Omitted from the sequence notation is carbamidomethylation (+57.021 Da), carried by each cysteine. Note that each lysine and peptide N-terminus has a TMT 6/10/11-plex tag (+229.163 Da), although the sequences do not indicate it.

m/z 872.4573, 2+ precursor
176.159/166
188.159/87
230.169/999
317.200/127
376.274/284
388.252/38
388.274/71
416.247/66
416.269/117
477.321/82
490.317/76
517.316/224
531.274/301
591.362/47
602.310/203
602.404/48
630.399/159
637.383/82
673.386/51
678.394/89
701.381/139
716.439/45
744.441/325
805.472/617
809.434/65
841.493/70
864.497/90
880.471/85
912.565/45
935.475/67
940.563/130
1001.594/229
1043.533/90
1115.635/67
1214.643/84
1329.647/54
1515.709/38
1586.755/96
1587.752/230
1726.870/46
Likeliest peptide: WDAVYAMSNTK (0.99)
Modifications: only the fixed ones | Elemental formula: C73[13C]8H124N16[15N]2O22S | Protein match: Microtubule-actin cross-linking factor 1 (NEMVEDRAFT_v1g189121, A7SF35) | Protein's organism: Nematostella vectensis | Order not shown by the fragments: none
Fragment assignments: 376.274 is y1+, 477.321 is y2+, 591.362 is y3+, 678.394 is y4+, 809.434 is y5+, 880.471 is y6+, 1043.533 is y7+, 416.247 is b1+, 531.274 is b2+, 602.310 is b3+, 701.381 is b4+, 935.475 is b6+, 388.252 is a1+, 673.386 is a4+, 230.169 is tag ion

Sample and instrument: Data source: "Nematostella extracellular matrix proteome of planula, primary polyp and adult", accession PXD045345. Species sampled: Nematostella vectensis. The sample: material: decellularized mesoglea (extracellular matrix). Protein digestion was performed with trypsin. The peptides were measured on Q Exactive.